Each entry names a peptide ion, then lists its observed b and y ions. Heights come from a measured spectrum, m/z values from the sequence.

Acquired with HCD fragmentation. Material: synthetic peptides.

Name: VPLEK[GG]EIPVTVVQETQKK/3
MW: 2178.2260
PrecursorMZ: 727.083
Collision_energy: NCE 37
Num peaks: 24
147.113 30 y1
197.128 63 b2
275.208 26 y2
310.213 10 b3
403.266 10 y3
430.745 8 y7^2
439.255 18 b4
462.263 8 b7^2
504.314 43 y4
510.790 10 b8^2
628.864 7 y11^2
633.357 45 y5
681.393 18 b5
761.415 58 y6
810.436 55 b6
860.484 100 y7
923.520 61 b7
959.552 30 y8
1020.572 7 b8
1060.600 70 y9
1119.641 7 b9
1159.668 15 y10
1220.688 8 b10
1256.721 41 y11

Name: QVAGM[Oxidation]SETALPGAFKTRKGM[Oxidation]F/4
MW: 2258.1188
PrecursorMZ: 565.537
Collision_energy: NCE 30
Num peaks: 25
166.086 10 y1
228.134 2 b2
313.122 1 y2
356.193 2 b4
419.225 16 y11^3
503.228 3 b5
514.282 1 y14^3
551.297 3 y9^2
557.296 6 y15^3
579.808 7 y10^2
590.260 3 b6
628.334 100 y11^2
654.339 1 y5
684.876 12 y12^2
719.303 2 b7
720.395 12 y13^2
755.387 3 y6
770.919 19 y14^2
835.440 1 y15^2
878.956 2 y16^2
883.482 2 y7
891.388 5 b9
1030.550 1 y8
1158.609 1 y10
1255.662 2 y11

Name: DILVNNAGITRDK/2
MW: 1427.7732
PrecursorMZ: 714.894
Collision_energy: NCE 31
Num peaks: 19
147.113 18 y1
229.118 88 b2
262.140 5 y2
342.202 87 b3
418.241 3 y3
441.271 12 b4
494.762 15 y9^2
519.289 14 y4
544.296 25 y10^2
555.314 3 b5
600.838 48 y11^2
632.373 6 y5
657.380 8 y12^2
689.394 40 y6
760.431 21 y7
874.474 27 y8
988.517 100 y9
1087.585 42 y10
1200.670 16 y11

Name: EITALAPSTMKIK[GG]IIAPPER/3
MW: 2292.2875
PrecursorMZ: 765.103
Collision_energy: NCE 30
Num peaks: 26
175.119 4 y1
243.134 12 b2
344.182 7 b3
401.214 2 y3
415.219 17 b4
498.267 51 y4
519.309 1 y8^2
528.303 7 b5
569.304 21 y5
599.340 6 b6
639.898 4 y10^2
682.388 14 y6
705.419 3 y11^2
755.942 4 y12^2
795.472 12 y7
799.458 5 y13^2
847.985 100 y14^2
883.503 55 y15^2
940.045 19 y16^2
975.564 11 y17^2
1026.088 21 y18^2
1037.610 13 y8
1150.694 9 y9
1278.789 4 y10
1409.830 1 y11
1694.962 1 y14

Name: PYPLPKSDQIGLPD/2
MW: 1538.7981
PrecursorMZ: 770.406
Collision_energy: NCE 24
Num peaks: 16
231.098 100 y2
261.123 20 b2
344.182 3 y3
358.176 3 b3
401.203 2 y4
471.260 10 b4
598.819 4 b11^2
640.348 11 y12^2
655.361 8 b12^2
721.880 2 y13^2
1026.526 1 b9
1069.552 6 y10
1139.609 3 b10
1196.631 4 b11
1279.689 11 y12
1309.715 29 b12

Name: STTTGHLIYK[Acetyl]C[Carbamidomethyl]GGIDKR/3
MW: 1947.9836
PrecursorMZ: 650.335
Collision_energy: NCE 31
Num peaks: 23
175.119 27 y1
189.087 28 b2
303.214 99 y2
403.203 27 y7^2
488.256 26 y8^2
569.787 29 y9^2
585.263 7 b6
588.346 24 y5
626.329 11 y10^2
645.368 76 y6
682.871 8 y11^2
698.347 21 b7
751.401 26 y12^2
779.912 40 y13^2
805.398 84 y7
811.431 30 b8
830.435 55 y14^2
880.959 100 y15^2
974.494 35 b9
975.504 41 y8
1138.567 31 y9
1144.600 9 b10
1251.651 13 y10

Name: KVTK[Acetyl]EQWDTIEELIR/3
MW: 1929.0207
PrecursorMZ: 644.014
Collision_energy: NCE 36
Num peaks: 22
175.119 22 y1
228.171 5 b2
288.203 10 y2
314.687 2 b5^2
329.218 6 b3
378.716 1 b6^2
401.287 18 y3
471.756 2 b7^2
499.324 10 b4
529.269 9 b8^2
530.330 35 y4
579.793 4 b9^2
628.366 14 b5
659.372 100 y5
756.425 26 b6
772.456 31 y6
873.504 41 y7
942.504 6 b7
988.531 30 y8
1057.531 8 b8
1158.579 5 b9
1174.610 8 y9

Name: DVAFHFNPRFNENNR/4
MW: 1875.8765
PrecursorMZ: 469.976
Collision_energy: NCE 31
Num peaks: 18
175.119 8 y1
215.103 11 b2
286.140 3 b3
289.162 2 y2
403.205 4 y3
475.234 1 y7^2
482.232 100 y11^3
523.760 20 y8^2
531.255 22 y12^3
532.247 3 y4
554.934 50 y13^3
580.781 27 y9^2
587.957 1 y14^3
646.290 3 y5
654.316 75 y10^2
722.845 36 y11^2
793.359 2 y6
796.379 3 y12^2

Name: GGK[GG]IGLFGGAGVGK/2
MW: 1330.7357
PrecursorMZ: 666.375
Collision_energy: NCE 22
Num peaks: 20
147.113 5 y1
204.134 13 y2
357.188 46 b3
360.224 5 y4
470.272 60 b4
488.283 5 y6
527.294 9 b5
545.304 25 y7
609.354 32 y12^2
637.864 15 y13^2
640.378 21 b6
692.373 30 y8
787.446 16 b7
805.457 10 y9
844.468 5 b8
862.478 100 y10
972.526 10 b10
975.562 53 y11
1128.616 14 b12
1185.637 3 b13

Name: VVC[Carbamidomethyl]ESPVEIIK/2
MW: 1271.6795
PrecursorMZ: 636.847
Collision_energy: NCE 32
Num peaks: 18
147.113 14 y1
199.144 41 b2
260.197 15 y2
349.726 6 y6^2
359.175 16 b3
373.281 13 y3
393.242 2 y7^2
488.217 2 b4
502.324 16 y4
537.779 27 y9^2
575.249 2 b5
587.313 3 y10^2
601.392 4 y5
698.445 62 y6
785.477 80 y7
914.519 48 y8
1074.550 100 y9
1173.618 5 y10